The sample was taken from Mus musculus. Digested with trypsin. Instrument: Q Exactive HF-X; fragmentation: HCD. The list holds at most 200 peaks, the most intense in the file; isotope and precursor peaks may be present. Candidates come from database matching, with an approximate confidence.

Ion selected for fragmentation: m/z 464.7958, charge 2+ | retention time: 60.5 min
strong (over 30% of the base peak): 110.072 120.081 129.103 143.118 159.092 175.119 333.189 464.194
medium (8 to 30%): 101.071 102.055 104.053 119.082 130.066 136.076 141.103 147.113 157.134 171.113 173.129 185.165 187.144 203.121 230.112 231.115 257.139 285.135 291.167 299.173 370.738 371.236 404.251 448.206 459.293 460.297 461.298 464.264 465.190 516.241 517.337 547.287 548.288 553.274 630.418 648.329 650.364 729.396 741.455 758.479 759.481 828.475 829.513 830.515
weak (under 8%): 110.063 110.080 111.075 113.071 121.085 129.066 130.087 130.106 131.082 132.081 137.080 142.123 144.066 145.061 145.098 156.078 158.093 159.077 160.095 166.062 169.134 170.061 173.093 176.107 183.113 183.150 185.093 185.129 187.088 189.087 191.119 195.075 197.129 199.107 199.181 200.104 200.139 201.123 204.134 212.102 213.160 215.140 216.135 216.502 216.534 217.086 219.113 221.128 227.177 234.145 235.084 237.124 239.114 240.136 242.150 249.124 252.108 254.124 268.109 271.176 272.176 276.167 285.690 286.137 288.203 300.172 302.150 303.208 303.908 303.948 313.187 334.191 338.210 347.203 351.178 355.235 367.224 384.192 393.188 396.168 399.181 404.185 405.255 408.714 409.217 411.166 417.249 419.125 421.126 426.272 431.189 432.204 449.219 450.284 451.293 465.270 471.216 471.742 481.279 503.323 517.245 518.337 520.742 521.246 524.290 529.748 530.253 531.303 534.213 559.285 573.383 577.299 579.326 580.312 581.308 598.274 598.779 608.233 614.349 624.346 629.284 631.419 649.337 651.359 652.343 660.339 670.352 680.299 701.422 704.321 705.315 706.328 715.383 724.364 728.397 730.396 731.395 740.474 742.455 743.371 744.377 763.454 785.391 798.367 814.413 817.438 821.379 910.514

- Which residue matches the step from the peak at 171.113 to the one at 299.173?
  The gap amounts to 128.060; the matching residue is glutamine (Q) at residue mass 128.059.

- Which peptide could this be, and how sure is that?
  VAQLLIGSK
Reliability: confident, 99%
Other possibilities: none close

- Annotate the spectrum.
  101.071 = imm(Q) | 129.103 = y1-H2O | 130.087 = y1-NH3 | 130.106 = y1-H2O M+1 | 143.118 = a2 | 147.113 = y1 | 171.113 = b2 | 216.135 = y2-H2O | 234.145 = y2 | 271.176 = a3 | 291.167 = y3 | 299.173 = b3 | 313.187 = int. AQL | 355.235 = int. QLL | 370.738 = y7-H2O++ | 371.236 = y7-H2O++ M+1 | 404.251 = y4 | 405.255 = y4 M+1 | 426.272 = int. AQLL | 517.337 = y5 | 518.337 = y5 M+1 | 630.418 = y6 | 631.419 = y6 M+1 | 740.474 = y7-H2O | 741.455 = y7-NH3 | 742.455 = y7-NH3 M+1 | 758.479 = y7 | 759.481 = y7 M+1 | 829.513 = y8 | 830.515 = y8 M+1

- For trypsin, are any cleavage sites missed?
  Zero.